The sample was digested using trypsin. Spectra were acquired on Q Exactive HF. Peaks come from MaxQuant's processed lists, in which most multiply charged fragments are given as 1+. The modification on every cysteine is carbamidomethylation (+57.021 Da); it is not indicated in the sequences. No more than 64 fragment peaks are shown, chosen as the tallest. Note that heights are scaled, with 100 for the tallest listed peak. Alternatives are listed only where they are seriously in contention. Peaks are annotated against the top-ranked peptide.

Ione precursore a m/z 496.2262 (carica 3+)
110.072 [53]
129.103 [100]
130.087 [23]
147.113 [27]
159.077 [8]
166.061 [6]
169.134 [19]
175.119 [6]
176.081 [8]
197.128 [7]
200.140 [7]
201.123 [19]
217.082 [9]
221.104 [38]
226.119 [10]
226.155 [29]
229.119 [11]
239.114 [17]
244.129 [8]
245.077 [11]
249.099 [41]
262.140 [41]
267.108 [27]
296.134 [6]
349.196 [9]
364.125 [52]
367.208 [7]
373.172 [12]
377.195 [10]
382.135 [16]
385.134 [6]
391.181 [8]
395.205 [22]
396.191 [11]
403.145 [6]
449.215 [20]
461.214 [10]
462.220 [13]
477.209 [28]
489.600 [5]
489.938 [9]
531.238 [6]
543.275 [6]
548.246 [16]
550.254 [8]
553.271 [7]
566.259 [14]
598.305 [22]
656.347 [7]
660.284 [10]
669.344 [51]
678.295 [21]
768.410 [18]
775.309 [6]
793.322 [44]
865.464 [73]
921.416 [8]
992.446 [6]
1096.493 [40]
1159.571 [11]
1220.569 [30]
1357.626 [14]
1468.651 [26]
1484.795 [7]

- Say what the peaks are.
  * 110.07 = imm. H
* 129.10 = y(1)-H2O+
* 130.09 = y(1)-NH3+
* 147.11 = y(1)+
* 159.08 = int. SA
* 200.14 = int. AK
* 201.12 = int. DL-CO
* 217.08 = int. ES
* 229.12 = int. DL
* 239.11 = a(2)+
* 244.13 = y(2)-H2O+
* 245.08 = int. DE
* 249.10 = b(2)-H2O+
* 262.14 = y(2)+
* 267.11 = b(2)+
* 364.13 = b(3)-H2O+
* 373.17 = y(3)-H2O+
* 382.14 = b(3)+
* 391.18 = y(3)+
* 396.19 = b(7)-H2O++
* 403.15 = int. DESA
* 461.21 = y(8)++
* 462.22 = y(4)+
* 477.21 = b(4)-H2O+
* 531.24 = y(5)-H2O+
* 548.25 = b(5)-H2O+
* 553.27 = y(10)++
* 566.26 = b(5)+
* 660.28 = y(6)-H2O+
* 678.30 = y(6)+
* 775.31 = y(7)-H2O+
* 793.32 = y(7)+
* 921.42 = y(8)+
* 992.45 = y(9)+
* 1096.49 = b(10)+
* 1220.57 = y(11)+
* 1357.63 = y(12)+

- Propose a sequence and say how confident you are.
  EHDLAKDESAEDK - 99%

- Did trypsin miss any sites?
  The sequence shows 1: after K6.

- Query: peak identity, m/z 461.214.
  It is y(8)++ at m/z 461.214: the last 8 residues (KDESAEDK), charge 2+.

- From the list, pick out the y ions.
  y1, y2, y3, y4, y6, y7, y8, y9, y10, y11 and y12.

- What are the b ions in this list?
  b2, b3, b5 and b10.